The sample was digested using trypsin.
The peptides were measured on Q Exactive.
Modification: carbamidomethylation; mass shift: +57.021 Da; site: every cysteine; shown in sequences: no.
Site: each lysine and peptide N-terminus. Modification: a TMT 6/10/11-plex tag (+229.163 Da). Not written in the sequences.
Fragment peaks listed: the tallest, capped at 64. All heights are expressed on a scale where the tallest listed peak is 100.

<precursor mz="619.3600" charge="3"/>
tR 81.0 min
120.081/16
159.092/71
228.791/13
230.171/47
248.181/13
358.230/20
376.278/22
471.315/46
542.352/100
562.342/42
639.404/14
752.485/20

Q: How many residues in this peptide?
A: The peptide is 12 residues long.

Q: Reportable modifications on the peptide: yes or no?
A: Negative.

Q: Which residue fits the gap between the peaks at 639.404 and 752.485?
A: The difference is 113.081, which corresponds to leucine or isoleucine (L/I), residue mass 113.084.

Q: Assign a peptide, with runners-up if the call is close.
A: QLAPIWDQLGEK
Confidence in the match: secure, 99%

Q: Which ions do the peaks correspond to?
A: 542.352 [b(3)], 159.092 [imm. W], 230.171 [whole tag], 471.315 [b(2)], 562.342 [y(3)], 376.278 [y(1)], 752.485 [b(5)], 358.230 [b(1)], 639.404 [b(4)]

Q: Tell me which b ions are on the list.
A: b1, b2, b3, b4 and b5.

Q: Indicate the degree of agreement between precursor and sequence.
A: Calculated m/z 619.3609 implies an error of -1.5 ppm.

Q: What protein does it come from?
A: Protein disulfide-isomerase (p4hb, A0A0R4IPV5), residues 400 to 411.

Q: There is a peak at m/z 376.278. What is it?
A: The signal at m/z 376.278 is annotated y(1): the last residue (K), charge 1+.